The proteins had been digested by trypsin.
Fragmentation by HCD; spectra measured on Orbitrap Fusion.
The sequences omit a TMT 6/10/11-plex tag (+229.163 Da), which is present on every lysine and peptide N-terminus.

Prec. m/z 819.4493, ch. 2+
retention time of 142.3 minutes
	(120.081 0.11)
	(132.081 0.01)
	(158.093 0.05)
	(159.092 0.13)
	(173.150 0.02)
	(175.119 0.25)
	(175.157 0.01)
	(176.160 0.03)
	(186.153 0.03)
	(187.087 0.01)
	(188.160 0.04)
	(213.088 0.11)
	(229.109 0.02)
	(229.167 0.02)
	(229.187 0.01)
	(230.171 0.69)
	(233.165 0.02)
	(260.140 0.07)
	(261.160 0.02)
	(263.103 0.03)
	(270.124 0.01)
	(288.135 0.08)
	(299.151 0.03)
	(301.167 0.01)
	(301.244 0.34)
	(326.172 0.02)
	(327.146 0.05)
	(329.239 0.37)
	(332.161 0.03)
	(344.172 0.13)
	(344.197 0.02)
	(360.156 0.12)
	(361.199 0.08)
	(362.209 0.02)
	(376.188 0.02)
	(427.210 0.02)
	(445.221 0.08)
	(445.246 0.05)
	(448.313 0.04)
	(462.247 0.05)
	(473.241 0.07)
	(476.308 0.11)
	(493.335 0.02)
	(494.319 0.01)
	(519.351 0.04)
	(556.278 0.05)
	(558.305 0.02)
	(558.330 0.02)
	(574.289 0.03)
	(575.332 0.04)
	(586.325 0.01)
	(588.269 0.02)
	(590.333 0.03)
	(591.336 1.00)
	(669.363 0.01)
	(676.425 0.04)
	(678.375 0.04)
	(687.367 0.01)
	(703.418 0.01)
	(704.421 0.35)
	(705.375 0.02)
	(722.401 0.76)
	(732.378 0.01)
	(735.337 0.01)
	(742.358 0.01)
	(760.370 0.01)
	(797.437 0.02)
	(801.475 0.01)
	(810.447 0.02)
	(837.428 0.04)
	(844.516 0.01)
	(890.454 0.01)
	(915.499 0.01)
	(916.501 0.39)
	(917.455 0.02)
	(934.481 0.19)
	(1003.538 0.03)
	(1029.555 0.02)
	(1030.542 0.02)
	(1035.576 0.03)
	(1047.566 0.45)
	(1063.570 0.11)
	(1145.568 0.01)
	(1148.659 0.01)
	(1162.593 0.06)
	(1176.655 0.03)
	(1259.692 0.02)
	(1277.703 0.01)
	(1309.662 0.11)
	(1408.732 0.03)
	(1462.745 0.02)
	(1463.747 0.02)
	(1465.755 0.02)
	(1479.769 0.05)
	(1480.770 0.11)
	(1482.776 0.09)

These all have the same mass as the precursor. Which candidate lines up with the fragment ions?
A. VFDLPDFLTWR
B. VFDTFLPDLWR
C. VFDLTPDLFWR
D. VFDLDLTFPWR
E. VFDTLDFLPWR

Answer: A
Matched b and y ions stand at 19 for A, 9 for B, 11 for C, 11 for D and 9 for E.

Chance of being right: 99%
Fragment assignments: 120.081 immonium F, 158.093 y1-NH3+, 159.092 immonium W, 175.119 y1+, 213.088 int. PD, 230.171 whole tag, 233.165 int. FL-CO, 260.140 int. TW-CO, 261.160 int. FL, 263.103 int. FD, 270.124 int. TW-H2O, 288.135 int. TW, 301.244 a1+, 326.172 int. DLP, 329.239 b1+, 344.172 y2-NH3+, 344.197 int. FLT-H2O, 360.156 int. PDF, 361.199 y2+, 362.209 int. FLT, 376.188 int. FDL, 445.221 y3-NH3+, 448.313 a2+, 462.247 y3+, 473.241 int. FDLP, 476.308 b2+, 558.305 y4-NH3+, 574.289 int. PDFLT, 575.332 y4+, 591.336 b3+, 676.425 a4+, 704.421 b4+, 705.375 y5-NH3+, 722.401 y5+, 760.370 int. PDFLTW, 801.475 b5+, 810.447 prec-H2O++, 837.428 y6+, 916.501 b6+, 917.455 y7-NH3+, 934.481 y7+, 1029.555 y8-H2O+, 1030.542 y8-NH3+, 1035.576 a7+, 1047.566 y8+, 1063.570 b7+, 1145.568 y9-NH3+, 1148.659 a8+, 1162.593 y9+, 1176.655 b8+, 1259.692 b9-H2O+, 1277.703 b9+, 1309.662 y10+